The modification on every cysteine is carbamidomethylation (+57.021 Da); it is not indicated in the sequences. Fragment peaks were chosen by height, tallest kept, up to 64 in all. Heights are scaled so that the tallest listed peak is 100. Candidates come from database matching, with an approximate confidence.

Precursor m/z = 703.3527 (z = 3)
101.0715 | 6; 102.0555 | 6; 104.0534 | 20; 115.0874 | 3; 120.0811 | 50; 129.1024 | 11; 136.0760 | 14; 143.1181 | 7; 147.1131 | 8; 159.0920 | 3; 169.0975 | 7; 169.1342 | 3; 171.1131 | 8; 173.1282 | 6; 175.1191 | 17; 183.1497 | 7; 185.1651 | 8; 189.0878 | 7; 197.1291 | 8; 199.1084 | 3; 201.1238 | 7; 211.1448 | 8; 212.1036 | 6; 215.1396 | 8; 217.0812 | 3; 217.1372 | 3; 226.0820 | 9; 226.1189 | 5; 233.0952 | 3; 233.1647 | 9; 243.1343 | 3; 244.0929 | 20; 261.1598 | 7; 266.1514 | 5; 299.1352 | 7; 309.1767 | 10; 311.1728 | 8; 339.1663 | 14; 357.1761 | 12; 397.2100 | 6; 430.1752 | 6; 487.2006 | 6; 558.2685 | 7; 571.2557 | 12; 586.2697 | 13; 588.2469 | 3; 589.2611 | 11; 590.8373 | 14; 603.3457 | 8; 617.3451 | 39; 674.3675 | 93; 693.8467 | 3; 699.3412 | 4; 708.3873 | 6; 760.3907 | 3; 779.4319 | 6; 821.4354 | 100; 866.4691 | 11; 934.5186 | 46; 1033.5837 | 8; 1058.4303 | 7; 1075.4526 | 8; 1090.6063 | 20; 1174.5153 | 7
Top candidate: ENLMTPSNMGVIFGPTLMR
How sure: high, 99%
Formula: C91H150N24O27S3 | Calculated mass: 2107.0264 Da | Share of listed intensity explained: 74% | Source protein: Oligophrenin-1 (OPHN1, O60890) | Location: 516-534 | Observed mass: 2107.036 Da | Order not shown by the fragments: E1-N2, M4-T5, P6-M9, P15-M18
Peak assignments:
101.0715 | 6 "?"; 102.0555 | 6 "a1"; 104.0534 | 20 "immonium M"; 115.0874 | 3 "?"; 120.0811 | 50 "immonium F"; 129.1024 | 11 "?"; 136.0760 | 14 "?"; 143.1181 | 7 "?"; 147.1131 | 8 "?"; 159.0920 | 3 "?"; 169.0975 | 7 "?"; 169.1342 | 3 "?"; 171.1131 | 8 "int. TP-CO"; 173.1282 | 6 "?"; 175.1191 | 17 "y1"; 183.1497 | 7 "?"; 185.1651 | 8 "?"; 189.0878 | 7 "?"; 197.1291 | 8 "int. TL-H2O"; 199.1084 | 3 "int. TP"; 201.1238 | 7 "?"; 211.1448 | 8 "?"; 212.1036 | 6 "?"; 215.1396 | 8 "int. TL"; 217.0812 | 3 "?"; 217.1372 | 3 "?"; 226.0820 | 9 "b2-H2O"; 226.1189 | 5 "?"; 233.0952 | 3 "int. MT"; 233.1647 | 9 "int. IF-CO"; 243.1343 | 3 "?"; 244.0929 | 20 "b2"; 261.1598 | 7 "int. IF"; 266.1514 | 5 "?"; 299.1352 | 7 "int. PSN"; 309.1767 | 10 "y5++"; 311.1728 | 8 "?"; 339.1663 | 14 "b3-H2O"; 357.1761 | 12 "b3"; 397.2100 | 6 "?"; 430.1752 | 6 "int. PSNM"; 487.2006 | 6 "int. PSNMG"; 558.2685 | 7 "?"; 571.2557 | 12 "b5-H2O"; 586.2697 | 13 "int. PSNMGV"; 588.2469 | 3 "?"; 589.2611 | 11 "b5"; 590.8373 | 14 "?"; 603.3457 | 8 "?"; 617.3451 | 39 "y5"; 674.3675 | 93 "y6"; 693.8467 | 3 "?"; 699.3412 | 4 "?"; 708.3873 | 6 "?"; 760.3907 | 3 "y14++"; 779.4319 | 6 "?"; 821.4354 | 100 "y7"; 866.4691 | 11 "?"; 934.5186 | 46 "y8"; 1033.5837 | 8 "y9"; 1058.4303 | 7 "b10-NH3"; 1075.4526 | 8 "b10"; 1090.6063 | 20 "y10"; 1174.5153 | 7 "b11"

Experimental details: The sample under study is from Homo sapiens. Sample details: material: cell line; strain: OVISE. Digestion: trypsin. How were the ions fragmented? By HCD.